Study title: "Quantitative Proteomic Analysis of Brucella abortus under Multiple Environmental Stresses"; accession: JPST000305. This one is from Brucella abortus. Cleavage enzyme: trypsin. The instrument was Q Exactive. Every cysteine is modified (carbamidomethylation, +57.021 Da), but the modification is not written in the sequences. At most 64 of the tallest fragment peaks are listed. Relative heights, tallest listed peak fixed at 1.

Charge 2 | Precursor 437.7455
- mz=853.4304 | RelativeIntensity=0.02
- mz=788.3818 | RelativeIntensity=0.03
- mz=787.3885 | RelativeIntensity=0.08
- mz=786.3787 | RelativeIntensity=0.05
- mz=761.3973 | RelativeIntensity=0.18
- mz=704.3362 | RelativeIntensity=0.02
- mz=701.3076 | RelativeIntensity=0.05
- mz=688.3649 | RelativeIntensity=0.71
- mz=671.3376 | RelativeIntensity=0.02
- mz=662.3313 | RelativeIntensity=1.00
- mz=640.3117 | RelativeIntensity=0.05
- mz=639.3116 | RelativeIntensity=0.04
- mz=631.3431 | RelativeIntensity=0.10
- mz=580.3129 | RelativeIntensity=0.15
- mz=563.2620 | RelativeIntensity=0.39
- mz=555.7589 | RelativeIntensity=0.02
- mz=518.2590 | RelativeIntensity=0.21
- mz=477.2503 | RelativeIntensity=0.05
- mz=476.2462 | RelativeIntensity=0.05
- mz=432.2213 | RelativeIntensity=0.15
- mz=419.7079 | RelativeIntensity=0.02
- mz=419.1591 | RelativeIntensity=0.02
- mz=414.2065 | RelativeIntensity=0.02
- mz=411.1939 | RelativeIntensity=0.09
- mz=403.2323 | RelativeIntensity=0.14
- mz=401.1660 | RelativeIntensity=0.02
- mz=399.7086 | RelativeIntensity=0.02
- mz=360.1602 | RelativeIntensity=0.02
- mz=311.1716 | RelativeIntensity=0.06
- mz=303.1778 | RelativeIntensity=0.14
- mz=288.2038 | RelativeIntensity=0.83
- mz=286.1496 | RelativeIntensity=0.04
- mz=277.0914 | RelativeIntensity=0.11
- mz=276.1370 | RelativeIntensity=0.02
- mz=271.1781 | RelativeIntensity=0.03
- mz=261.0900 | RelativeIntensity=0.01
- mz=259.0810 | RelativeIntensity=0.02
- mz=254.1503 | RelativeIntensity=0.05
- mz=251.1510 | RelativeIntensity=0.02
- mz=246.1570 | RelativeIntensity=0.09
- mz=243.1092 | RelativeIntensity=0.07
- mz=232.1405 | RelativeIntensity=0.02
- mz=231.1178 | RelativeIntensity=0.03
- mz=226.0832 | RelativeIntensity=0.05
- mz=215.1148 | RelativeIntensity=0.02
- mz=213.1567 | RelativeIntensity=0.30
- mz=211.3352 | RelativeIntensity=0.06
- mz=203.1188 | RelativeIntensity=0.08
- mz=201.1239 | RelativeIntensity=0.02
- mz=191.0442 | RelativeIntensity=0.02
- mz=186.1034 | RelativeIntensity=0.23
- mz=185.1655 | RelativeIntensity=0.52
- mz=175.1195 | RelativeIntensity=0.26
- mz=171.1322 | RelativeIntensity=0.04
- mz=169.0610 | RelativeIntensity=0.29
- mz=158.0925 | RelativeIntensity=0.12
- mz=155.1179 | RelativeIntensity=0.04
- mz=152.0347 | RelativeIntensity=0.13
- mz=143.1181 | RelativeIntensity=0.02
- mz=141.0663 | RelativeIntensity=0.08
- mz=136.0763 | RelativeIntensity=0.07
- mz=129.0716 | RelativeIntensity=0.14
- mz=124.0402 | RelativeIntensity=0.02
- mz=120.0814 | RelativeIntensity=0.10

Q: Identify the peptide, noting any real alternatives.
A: IVVMEAGR
Assignment confidence: firm

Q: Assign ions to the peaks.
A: [(158.0925, "y1-NH3"), (175.1195, "y1"), (185.1655, "a2"), (215.1148, "y2-NH3"), (231.1178, "int. VM"), (232.1405, "y2"), (261.0900, "int. ME"), (286.1496, "y3-NH3"), (303.1778, "y3"), (360.1602, "int. VME"), (414.2065, "y4-H2O"), (432.2213, "y4"), (563.2620, "y5"), (662.3313, "y6"), (761.3973, "y7")]

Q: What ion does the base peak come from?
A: The annotation at m/z 662.3313 is y6, which stands for the last 6 residues (VMEAGR), charge 1+.

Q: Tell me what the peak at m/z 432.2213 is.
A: m/z 432.2213: y4, the last 4 residues (EAGR), charge 1+.